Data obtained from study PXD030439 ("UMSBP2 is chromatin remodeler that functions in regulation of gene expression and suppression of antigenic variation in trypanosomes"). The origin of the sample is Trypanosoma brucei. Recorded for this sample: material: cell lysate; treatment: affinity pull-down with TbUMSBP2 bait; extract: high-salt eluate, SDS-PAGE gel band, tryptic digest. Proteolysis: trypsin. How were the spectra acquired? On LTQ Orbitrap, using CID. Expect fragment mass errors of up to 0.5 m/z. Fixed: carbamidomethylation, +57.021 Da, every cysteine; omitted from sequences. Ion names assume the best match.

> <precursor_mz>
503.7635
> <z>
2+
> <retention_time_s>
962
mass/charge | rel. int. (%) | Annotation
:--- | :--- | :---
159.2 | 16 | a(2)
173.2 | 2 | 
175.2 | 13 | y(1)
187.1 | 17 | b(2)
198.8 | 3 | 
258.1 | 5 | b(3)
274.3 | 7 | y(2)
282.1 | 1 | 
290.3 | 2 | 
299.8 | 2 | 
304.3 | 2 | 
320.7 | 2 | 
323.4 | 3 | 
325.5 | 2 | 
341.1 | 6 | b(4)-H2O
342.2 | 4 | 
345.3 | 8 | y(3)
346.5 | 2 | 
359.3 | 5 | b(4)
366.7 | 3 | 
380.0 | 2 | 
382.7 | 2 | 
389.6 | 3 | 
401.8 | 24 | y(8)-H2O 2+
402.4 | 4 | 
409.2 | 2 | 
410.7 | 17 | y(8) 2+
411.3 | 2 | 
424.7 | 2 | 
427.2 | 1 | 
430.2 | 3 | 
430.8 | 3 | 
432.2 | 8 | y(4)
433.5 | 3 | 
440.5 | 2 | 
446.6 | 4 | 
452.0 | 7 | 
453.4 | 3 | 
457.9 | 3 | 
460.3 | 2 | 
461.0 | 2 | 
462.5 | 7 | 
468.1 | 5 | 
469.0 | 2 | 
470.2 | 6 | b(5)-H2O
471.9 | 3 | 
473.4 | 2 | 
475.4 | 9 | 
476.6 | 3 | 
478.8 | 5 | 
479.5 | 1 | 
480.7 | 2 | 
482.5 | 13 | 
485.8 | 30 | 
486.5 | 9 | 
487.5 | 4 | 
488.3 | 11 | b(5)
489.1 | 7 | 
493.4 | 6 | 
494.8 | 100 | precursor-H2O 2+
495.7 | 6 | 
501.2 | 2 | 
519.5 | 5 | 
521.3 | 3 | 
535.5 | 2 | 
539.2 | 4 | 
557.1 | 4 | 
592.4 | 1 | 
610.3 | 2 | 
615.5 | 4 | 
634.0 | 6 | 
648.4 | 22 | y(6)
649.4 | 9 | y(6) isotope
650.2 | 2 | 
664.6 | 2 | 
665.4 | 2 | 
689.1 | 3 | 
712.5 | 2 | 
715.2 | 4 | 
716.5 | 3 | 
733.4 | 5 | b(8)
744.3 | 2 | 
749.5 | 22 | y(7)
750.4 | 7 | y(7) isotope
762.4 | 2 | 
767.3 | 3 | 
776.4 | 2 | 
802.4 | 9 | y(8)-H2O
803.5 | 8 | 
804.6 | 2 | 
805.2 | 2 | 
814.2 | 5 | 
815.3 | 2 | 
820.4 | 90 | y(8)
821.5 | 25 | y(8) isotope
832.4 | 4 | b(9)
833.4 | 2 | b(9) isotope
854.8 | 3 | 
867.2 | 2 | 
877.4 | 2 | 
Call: SVATESSAVR - firm, 99%
PTMs: none | Monoisotopic mass: 1005.5091 Da | Share of listed intensity explained: 62% | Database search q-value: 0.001 | Protein match: Argonaute-like protein (Tb10.406.0020, Q389P5) | Position in protein: 650-659 | Neutral mass: 1005.512 Da